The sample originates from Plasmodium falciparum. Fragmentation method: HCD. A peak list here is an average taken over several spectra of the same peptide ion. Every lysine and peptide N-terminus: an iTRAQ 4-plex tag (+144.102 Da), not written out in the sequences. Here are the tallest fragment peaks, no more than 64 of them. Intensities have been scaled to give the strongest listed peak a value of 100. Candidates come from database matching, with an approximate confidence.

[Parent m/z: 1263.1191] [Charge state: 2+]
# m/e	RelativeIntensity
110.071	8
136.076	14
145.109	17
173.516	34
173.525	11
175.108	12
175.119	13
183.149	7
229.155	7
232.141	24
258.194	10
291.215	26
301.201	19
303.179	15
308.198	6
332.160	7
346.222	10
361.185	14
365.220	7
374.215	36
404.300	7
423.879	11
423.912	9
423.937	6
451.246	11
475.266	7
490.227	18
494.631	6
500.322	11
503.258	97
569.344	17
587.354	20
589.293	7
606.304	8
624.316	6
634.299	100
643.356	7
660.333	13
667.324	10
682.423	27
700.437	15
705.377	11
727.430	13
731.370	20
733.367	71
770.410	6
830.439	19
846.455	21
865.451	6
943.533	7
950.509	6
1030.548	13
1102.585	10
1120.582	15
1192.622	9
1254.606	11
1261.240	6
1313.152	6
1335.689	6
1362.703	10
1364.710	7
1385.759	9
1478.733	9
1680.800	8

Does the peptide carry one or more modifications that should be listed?
No, there is none to report.

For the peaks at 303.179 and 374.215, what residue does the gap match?
Gap 71.036: alanine (A), residue mass 71.037.

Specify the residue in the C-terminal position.
The residue is arginine (R).

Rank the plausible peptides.
SAAEMVLSDDNFASIVAAVEEGR (99%)

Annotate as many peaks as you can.
* 634.30 = b(5)
* 503.26 = b(4)
* 733.37 = b(6)
* 374.22 = b(3)
* 232.14 = b(1)
* 846.46 = b(7)
* 731.37 = y(7)
* 830.44 = y(8)
* 490.23 = y(4)
* 145.11 = intact tag
* 303.18 = b(2)
* 361.19 = y(3)
* 175.12 = y(1)
* 660.33 = y(6)
* 1030.55 = y(10)
* 1254.61 = precursor-NH3(2+)
* 705.38 = a(6)
* 346.22 = a(3)
* 1362.70 = y(13)
* 606.30 = a(5)
* 475.27 = a(4)
* 589.29 = y(5)